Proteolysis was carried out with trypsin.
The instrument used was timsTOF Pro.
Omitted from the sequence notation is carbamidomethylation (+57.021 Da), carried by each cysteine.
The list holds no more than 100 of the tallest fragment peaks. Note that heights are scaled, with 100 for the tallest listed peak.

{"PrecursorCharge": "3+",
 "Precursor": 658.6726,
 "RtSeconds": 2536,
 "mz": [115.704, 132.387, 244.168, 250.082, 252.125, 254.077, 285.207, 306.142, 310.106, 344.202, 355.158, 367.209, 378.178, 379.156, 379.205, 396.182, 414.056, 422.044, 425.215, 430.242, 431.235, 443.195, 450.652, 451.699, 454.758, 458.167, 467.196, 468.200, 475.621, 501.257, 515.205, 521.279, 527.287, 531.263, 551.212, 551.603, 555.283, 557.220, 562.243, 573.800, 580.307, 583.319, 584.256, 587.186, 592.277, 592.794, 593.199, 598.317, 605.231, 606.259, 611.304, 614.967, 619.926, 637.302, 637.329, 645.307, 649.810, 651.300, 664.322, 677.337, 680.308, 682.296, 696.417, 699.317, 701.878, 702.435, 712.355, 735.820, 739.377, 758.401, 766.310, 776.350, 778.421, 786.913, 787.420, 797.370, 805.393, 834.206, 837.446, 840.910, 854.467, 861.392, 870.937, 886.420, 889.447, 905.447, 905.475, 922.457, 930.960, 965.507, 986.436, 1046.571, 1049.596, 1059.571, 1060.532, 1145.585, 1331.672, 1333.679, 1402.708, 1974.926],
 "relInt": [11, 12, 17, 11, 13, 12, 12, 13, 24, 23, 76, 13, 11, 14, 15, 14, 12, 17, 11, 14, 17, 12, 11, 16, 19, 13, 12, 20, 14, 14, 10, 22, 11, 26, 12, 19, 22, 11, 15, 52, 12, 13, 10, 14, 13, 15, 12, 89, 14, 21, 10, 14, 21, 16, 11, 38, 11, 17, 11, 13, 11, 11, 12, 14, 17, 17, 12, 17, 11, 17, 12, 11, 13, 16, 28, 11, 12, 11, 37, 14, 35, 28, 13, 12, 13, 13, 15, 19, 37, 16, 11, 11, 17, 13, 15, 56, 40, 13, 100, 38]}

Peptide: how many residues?
It contains 18 residues.

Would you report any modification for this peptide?
None.

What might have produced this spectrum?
{"ISSNGLAWYQQKPGEAPK": 0.99}

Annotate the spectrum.
y2 at 244.168 | PGEA internal at 355.158 | y5 at 501.257 | b6-NH3 at 555.283 | y6-H2O at 580.307 | y6 at 598.317 | y13++ at 758.401 | y14++ at 786.913 | y14++ isotope at 787.420 | y8-NH3 at 837.446 | y8 at 854.467 | b17-H2O++ at 905.447 | y17-NH3++ at 922.457 | y17++ at 930.960 | y9-NH3 at 965.507 | y10 at 1145.585 | y11 at 1331.672 | y12 at 1402.708

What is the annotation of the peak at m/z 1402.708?
m/z 1402.708 is labelled y12, which refers to the last 12 residues (AWYQQKPGEAPK), charge 1+.

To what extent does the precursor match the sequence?
Compared with the calculated m/z (658.6742), the error amounts to -2.4 ppm.

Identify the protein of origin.
Ig-like domain-containing protein (A0A8C1REL5, Cyprinus carpio), residues 55 to 72 (not unique: other genes encoding it, 4).

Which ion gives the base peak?
m/z 1402.708 corresponds to y12, i.e. the last 12 residues (AWYQQKPGEAPK), charge 1+.